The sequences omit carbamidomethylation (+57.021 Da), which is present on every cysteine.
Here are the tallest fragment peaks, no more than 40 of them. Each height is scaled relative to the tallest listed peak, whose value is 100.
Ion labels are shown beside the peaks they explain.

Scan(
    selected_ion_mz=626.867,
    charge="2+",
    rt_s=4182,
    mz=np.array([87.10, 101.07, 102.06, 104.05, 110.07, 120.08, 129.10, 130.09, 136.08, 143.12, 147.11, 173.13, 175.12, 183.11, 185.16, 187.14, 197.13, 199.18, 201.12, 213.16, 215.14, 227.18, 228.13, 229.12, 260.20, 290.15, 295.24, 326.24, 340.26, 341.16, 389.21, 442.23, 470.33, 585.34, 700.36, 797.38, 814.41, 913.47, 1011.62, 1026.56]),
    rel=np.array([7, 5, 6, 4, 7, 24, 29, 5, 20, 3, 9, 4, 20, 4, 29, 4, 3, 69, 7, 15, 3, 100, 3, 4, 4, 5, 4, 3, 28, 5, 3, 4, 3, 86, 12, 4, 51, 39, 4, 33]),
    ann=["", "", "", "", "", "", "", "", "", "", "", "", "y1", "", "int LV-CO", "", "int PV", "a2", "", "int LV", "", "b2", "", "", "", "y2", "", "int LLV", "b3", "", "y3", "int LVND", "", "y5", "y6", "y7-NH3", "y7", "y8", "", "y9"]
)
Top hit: LLLVNDPVVDR (99%)
Modifications: none
Theoretical neutral mass: 1251.7187 Da
Matched intensity: 75%
Backbone bonds with an ion: 8 of 10
Protein's organism: Giardia intestinalis
Observed mass: 1251.719 Da
Order taken from the database: P7-V8

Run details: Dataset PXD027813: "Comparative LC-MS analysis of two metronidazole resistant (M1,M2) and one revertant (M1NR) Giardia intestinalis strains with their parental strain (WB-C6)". The sample was prepared from Giardia lamblia ATCC 50803. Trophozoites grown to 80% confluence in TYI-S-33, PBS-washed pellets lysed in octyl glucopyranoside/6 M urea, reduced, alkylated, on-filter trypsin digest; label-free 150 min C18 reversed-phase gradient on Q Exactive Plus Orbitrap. Conditions of this sample: material: trophozoite cells; medium: TYI-S-33; strain: WB-C6; genotype: parental, metronidazole sensitive. Digestion protease: trypsin. Acquired on Q Exactive Plus with HCD.